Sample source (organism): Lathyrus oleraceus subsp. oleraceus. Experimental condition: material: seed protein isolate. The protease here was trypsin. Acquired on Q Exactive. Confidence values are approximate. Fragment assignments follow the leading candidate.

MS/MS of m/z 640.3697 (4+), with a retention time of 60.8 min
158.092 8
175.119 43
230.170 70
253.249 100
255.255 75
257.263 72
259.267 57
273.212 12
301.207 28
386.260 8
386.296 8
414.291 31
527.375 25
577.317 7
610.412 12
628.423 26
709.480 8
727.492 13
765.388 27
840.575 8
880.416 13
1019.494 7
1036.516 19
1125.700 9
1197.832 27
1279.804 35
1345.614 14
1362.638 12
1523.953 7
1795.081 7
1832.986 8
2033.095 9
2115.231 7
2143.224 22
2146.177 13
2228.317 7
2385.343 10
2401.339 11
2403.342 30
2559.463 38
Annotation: 175.12 y1, 765.39 y6, 301.21 b1, 414.29 b2, 527.38 b3, 628.42 b4, 727.49 b5, 840.58 b6, 1197.83 b7, 1523.95 b10, 158.09 y1-NH3, 610.41 b4-H2O, 709.48 b5-H2O, 273.21 a1, 386.30 a2, 230.17 whole tag
Putative peptide: (tmt)-AILTVLK(tmt)PNDRNSFNIER
Posterior probability: 45%
Competing matches: (tmt)-AILTVLK(tmt)PNDRNSFNLER [45%]